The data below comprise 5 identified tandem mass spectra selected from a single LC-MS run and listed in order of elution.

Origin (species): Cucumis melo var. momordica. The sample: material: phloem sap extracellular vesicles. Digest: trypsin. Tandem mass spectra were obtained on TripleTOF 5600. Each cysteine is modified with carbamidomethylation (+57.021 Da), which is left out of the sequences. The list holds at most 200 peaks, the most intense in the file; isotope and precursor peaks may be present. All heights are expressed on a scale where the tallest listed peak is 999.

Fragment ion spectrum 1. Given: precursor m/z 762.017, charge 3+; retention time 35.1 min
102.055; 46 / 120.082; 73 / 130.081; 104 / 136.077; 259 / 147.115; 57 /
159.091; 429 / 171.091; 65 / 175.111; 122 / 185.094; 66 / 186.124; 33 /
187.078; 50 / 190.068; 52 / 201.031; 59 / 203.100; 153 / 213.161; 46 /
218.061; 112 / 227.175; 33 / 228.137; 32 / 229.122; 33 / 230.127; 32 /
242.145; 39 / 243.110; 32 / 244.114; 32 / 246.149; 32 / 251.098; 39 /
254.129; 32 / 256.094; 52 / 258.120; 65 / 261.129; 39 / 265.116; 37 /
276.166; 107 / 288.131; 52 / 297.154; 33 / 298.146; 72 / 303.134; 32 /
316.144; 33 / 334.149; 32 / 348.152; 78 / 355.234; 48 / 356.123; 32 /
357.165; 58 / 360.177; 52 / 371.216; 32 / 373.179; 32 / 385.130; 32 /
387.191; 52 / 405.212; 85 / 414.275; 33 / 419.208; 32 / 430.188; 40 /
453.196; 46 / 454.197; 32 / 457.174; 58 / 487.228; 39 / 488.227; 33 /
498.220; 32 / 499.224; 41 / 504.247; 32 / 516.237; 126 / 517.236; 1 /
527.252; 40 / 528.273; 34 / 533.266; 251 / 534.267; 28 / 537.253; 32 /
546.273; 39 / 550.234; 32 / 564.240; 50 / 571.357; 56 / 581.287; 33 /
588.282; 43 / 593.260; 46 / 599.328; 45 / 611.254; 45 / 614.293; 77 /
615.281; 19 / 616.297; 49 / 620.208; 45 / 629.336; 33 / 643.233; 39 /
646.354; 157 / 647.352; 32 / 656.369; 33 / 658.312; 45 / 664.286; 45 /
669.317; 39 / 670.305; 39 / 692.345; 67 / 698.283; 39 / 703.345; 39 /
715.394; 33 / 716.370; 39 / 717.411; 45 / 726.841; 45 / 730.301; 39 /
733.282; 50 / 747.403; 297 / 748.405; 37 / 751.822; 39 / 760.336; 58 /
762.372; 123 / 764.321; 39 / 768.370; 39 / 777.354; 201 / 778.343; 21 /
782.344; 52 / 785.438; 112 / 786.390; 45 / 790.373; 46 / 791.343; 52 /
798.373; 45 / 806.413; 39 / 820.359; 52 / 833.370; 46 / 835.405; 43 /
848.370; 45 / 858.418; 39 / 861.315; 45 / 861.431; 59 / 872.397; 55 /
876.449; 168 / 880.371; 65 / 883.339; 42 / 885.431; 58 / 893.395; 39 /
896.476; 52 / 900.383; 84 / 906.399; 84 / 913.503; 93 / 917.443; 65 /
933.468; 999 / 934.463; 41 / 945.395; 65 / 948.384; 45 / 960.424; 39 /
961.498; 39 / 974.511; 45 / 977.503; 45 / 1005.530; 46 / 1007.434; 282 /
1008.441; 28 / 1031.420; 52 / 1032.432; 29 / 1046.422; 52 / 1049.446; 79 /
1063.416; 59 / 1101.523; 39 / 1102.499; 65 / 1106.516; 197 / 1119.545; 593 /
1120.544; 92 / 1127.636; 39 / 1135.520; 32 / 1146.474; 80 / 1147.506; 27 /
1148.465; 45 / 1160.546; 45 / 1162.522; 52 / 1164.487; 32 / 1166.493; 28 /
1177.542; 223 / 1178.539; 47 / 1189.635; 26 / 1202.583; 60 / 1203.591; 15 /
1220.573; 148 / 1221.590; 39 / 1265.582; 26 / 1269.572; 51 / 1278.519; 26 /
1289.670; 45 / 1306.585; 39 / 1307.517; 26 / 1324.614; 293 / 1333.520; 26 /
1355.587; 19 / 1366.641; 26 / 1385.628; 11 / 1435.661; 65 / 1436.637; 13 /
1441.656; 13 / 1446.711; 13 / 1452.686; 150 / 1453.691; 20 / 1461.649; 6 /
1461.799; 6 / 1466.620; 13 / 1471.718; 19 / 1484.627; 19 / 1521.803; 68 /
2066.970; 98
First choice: GCEDTGLVQFAVTEYSNHEK
Est. probability: 90%
Monoisotopic mass: 2283.0114 Da
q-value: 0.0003
From protein: Dimeric phloem specific lectin PP2 (E5676_scaffold302G00020, A0A5D3CK31)
Measured neutral mass: 2283.029 Da
Peak identities:
| m/z | ion |
|---|---|
| 1324.614 | y_11 |
| 1007.434 | y_8 |
| 136.077 | imm Y |
| 1177.542 | y_10 |
| 777.354 | y_6 |
| 1106.516 | y_9 |
| 1452.686 | y_12 |
| 218.061 | b_2 |
| 2066.970 | y_18 |
| 906.399 | y_7 |
| 614.293 | y_5 |
| 120.082 | imm F |
| 1435.661 | y_12-17 |
| 861.431 | y_15^2 |
| 760.336 | y_6-17 |
| 147.115 | y_1 |
| 190.068 | a_2 |
| 387.191 | internal DTGL |
| 733.282 | b_7 |
| 1178.539 | y_10 M+1 |
| 102.055 | imm E |
| 620.208 | b_6 |
| 726.841 | y_12^2 |
| 1160.546 | y_10-17 |
| 527.252 | y_4 |
| 960.424 | b_9 |
| 1306.585 | y_11-18 |
| 1008.441 | y_8 M+1 |
| 1453.691 | y_12 M+1 |
Further peaks fit a co-eluting peptide: TTYSFEGNYTWGETIQETR [z=3] - y_2 276.166, y_3 405.212, y_4 533.266, y_5 646.354, y_6 747.403, y_7 876.449, y_8 933.468, y_9 1119.545, b_10 1164.487

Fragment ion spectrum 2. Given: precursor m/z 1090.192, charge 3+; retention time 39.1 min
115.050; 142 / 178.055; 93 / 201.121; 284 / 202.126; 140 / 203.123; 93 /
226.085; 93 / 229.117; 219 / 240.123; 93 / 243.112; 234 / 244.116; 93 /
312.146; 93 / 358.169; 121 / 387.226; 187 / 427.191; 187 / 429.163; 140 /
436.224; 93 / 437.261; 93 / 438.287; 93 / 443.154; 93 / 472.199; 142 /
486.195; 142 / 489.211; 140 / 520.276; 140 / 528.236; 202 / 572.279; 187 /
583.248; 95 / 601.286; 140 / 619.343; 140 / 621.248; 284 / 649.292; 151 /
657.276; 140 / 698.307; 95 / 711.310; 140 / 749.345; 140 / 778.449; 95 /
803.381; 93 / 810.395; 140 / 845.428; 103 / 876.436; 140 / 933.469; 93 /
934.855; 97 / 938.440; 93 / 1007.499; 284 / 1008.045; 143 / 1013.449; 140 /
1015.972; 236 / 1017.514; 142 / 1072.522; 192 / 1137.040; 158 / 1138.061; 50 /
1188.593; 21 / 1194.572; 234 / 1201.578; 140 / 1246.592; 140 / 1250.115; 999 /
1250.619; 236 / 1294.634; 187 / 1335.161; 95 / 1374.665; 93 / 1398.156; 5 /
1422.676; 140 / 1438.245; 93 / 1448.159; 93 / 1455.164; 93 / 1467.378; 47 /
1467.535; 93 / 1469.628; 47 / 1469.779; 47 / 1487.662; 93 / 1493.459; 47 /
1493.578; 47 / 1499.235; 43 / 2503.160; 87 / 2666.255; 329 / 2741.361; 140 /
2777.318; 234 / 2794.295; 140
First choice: [Acetyl]-SSPDVELPCVEPQVPIKDVDSEEIQGFGR
Est. probability: 90%
Monoisotopic mass: 3267.5605 Da
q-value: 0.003
From protein: Cystatin (E5676_scaffold98G00040, A0A5D3C5B1)
Measured neutral mass: 3267.554 Da
Peak identities:
| m/z | ion |
|---|---|
| 1250.115 | y_22^2 |
| 1007.499 | y_18^2 |
| 1250.619 | y_22^2 M+1 |
| 528.236 | b_5 |
| 429.163 | b_4 |
| 657.276 | b_6 |
| 711.310 | internal PCVEPQ |
| 1201.578 | y_21^2 |
| 2741.361 | y_24 |
| 845.428 | y_15^2 |
| 436.224 | y_4 |

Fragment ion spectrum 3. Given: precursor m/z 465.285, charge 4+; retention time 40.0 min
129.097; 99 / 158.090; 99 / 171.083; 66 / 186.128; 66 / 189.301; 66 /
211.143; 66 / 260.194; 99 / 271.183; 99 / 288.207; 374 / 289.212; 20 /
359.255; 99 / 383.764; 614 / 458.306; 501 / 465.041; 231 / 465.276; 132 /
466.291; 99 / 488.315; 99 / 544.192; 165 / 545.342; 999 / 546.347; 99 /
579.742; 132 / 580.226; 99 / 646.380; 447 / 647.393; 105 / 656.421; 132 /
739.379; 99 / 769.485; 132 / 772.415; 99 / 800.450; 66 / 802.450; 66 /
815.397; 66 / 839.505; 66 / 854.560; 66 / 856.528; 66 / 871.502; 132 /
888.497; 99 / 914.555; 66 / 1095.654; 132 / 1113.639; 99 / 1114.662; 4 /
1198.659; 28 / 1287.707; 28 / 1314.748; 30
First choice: IPLGKFIISGSVTSGILR
Est. probability: 90%
Monoisotopic mass: 1857.1088 Da
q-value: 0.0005
From protein: 17 kDa phloem lectin Lec17-3 (E5676_scaffold313G00700, A0A5D3DSL7)
Measured neutral mass: 1857.111 Da
Peak identities:
| m/z | ion |
|---|---|
| 545.342 | y_5 |
| 458.306 | y_4 |
| 646.380 | y_6 |
| 288.207 | y_2 |
| 656.421 | b_6 |
| 769.485 | b_7 |
| 871.502 | y_9-18 |
| 1095.654 | b_11-18 |
| 158.090 | y_1-17 |
| 546.347 | y_5 M+1 |
| 211.143 | b_2 |
| 289.212 | y_2 M+1 |

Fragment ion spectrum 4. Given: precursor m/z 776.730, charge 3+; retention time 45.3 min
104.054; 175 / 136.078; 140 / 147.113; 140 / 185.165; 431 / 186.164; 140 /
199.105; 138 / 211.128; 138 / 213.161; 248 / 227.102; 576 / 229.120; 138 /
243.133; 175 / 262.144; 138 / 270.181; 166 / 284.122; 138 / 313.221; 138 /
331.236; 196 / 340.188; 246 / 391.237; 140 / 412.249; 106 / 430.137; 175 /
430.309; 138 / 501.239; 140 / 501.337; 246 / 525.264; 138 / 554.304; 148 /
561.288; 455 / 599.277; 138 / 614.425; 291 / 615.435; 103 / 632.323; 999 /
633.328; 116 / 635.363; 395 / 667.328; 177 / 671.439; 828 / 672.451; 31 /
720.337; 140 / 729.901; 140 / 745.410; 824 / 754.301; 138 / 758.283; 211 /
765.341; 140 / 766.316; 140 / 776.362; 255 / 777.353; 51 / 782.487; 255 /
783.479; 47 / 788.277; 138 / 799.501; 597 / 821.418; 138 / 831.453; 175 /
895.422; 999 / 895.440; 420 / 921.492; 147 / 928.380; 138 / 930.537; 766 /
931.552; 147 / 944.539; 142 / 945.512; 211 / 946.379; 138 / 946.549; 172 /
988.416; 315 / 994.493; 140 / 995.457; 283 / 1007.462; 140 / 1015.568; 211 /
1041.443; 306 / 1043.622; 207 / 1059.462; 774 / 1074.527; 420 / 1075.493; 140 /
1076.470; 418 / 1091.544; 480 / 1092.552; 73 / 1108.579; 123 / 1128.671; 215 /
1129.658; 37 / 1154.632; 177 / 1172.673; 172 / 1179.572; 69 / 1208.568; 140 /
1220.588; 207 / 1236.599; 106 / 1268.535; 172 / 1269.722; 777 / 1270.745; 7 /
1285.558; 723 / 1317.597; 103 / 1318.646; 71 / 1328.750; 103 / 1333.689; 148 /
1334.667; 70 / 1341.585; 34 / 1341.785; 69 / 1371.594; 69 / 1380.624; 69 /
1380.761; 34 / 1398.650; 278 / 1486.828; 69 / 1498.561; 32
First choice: VLGASMCGPDAPEIMQGIAVALK
Est. probability: 99%
Monoisotopic mass: 2327.1687 Da
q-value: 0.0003
From protein: Glutathione reductase (E5676_scaffold434G002600, A0A5A7U178)
Measured neutral mass: 2327.168 Da
Peak identities:
| m/z | ion |
|---|---|
| 671.439 | y_7 |
| 1269.722 | y_12 |
| 1059.462 | b_11 |
| 930.537 | y_9 |
| 1285.558 | b_13 |
| 799.501 | y_8 |
| 185.165 | a_2 |
| 635.363 | y_12^2 |
| 988.416 | b_10 |
| 1041.443 | b_11-18 |
| 614.425 | y_6 |
| 1398.650 | b_14 |
| 782.487 | y_8-17 |
| 213.161 | b_2 |
| 340.188 | internal PEI |
| 501.337 | y_5 |
| 1043.622 | y_10 |
| 331.236 | y_3 |
| 104.054 | imm M |
| 430.137 | internal CGPD |
| 1172.673 | y_11 |
| 270.181 | b_3 |
| 147.113 | y_1 |
| 994.493 | y_19^2 |
| 313.221 | y_3-18 |
| 430.309 | y_4 |
| 1380.624 | b_14-18 |

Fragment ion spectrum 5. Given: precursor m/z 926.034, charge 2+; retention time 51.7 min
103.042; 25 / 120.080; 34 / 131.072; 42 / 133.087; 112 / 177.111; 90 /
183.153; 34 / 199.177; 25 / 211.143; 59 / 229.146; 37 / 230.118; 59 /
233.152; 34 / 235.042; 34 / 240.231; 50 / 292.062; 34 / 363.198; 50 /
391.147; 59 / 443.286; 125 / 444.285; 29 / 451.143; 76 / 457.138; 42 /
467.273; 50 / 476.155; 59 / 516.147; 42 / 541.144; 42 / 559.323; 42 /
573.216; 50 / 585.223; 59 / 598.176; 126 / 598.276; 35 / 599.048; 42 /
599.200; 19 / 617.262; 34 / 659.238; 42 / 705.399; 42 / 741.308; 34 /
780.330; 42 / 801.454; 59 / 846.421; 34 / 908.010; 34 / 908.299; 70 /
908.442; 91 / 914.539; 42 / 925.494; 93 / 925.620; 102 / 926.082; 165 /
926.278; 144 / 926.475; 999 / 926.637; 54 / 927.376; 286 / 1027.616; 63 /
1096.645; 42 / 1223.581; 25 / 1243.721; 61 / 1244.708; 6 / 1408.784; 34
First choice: ILEGFLQLISFFPLLT
Est. probability: 90%
Monoisotopic mass: 1850.0594 Da
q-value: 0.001
From protein: Cysteine proteinase inhibitor 5-like (E6C27_scaffold529G00310, A0A5A7TBL3)
Measured neutral mass: 1850.053 Da
Peak identities:
| m/z | ion |
|---|---|
| 443.286 | y_4 |
| 1027.616 | b_9 |
| 1243.721 | b_11-18 |
| 801.454 | b_7 |
| 914.539 | b_8 |
| 1096.645 | b_10-18 |
| 233.152 | y_2 |
| 120.080 | imm F |
| 1408.784 | b_12 |
| 444.285 | y_4 M+1 |
| 199.177 | a_2 |
| 1244.708 | b_11-17 |